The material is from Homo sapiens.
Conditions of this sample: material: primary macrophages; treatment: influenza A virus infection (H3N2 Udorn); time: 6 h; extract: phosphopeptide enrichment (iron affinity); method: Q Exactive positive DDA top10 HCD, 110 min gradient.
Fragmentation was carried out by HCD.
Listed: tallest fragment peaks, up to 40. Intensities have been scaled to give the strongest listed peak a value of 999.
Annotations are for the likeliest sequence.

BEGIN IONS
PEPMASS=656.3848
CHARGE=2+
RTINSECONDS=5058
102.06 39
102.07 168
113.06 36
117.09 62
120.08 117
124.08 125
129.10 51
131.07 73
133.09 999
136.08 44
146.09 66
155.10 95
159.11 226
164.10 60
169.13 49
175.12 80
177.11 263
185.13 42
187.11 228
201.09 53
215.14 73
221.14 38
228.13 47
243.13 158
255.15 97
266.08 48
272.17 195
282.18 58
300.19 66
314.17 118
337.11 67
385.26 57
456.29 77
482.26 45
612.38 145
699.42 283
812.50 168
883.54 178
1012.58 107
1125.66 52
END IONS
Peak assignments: y1 +R (175.12); y2 +P (272.17); y3 +L (385.26); y4 +A (456.29); y6 +GV (612.38); y7 +S (699.42); y8 +L (812.50); y9 +A (883.54); y10 +E (1012.58); y11 +L (1125.66); b2 +SV (187.11); b3 +L (300.19); y2-NH3 (255.15); b3-H2O (282.18); b5-H2O (482.26); a2 (159.11); internal-AL (185.13); internal-EA (201.09); internal-LE-CO (215.14); internal-GVA (228.13); internal-LE (243.13); internal-LEA (314.17); immonium E (102.06)
Peptide call: SVLEALSGVALPR - 99%
Theoretical neutral mass: 1310.7558 Da; Precursor mass error: -0.6 ppm; Bond coverage: 10 of 12; Stretches of unproven order: S1-V2, G8-V9